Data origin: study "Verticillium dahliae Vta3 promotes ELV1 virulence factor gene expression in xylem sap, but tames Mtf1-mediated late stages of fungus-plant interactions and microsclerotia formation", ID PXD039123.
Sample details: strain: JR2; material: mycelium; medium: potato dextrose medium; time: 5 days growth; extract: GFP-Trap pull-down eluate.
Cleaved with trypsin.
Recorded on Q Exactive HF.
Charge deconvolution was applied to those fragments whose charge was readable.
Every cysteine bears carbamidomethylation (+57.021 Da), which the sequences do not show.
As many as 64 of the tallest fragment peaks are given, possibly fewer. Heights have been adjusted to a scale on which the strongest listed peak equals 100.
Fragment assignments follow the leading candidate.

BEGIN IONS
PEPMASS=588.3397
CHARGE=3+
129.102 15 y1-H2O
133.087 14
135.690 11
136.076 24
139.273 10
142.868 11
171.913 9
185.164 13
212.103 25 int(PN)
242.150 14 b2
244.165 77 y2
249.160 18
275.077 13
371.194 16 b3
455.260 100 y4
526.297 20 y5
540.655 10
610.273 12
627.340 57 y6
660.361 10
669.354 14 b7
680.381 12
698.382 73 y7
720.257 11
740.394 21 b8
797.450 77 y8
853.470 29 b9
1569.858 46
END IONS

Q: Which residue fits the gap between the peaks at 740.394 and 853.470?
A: Gap of 113.076 observed, consistent with residue mass 113.084 for leucine or isoleucine (L/I).

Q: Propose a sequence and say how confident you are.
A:
1) LQELGGAALIVATAPNPK (confident, 99%)

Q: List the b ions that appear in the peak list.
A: b2, b3, b7, b8 and b9.

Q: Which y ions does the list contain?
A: y2, y4, y5, y6, y7 and y8.